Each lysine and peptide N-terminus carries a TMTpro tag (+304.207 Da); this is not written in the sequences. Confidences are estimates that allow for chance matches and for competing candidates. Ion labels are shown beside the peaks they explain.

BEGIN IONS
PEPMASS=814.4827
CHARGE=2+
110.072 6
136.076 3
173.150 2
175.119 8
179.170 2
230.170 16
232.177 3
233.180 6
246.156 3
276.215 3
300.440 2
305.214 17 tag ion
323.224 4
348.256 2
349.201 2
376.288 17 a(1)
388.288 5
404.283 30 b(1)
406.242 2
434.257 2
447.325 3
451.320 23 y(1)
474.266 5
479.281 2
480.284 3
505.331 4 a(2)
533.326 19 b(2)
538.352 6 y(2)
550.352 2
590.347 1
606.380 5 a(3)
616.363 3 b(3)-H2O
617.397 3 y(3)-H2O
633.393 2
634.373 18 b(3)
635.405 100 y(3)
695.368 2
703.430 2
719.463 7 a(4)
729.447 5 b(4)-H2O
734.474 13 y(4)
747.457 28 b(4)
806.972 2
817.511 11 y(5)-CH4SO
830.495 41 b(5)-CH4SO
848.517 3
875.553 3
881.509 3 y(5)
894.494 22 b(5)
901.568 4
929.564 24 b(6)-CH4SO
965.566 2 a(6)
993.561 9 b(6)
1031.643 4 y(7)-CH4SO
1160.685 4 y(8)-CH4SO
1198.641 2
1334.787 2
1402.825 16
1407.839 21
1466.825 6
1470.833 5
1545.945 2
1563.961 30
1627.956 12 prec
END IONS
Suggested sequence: VETLM(ox)VPSK
Certainty: 99%
Mods: oxidation on M5 | Elemental formula: C60[13C]14H128N12[15N]4O21S | Theoretical neutral mass: 1626.9512 Da | Error: -0.2 ppm | Share of listed intensity explained: 70% | Cleavages seen: 8 of 8 | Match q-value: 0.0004 | Protein's organism: Homo sapiens | Measured neutral mass: 1626.951 Da

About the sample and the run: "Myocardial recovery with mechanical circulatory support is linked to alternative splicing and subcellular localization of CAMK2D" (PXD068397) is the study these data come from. Taxon: Homo sapiens. Digestion: trypsin. Spectra were acquired on Q Exactive HF-X. Charge deconvolution was applied to those fragments whose charge was readable.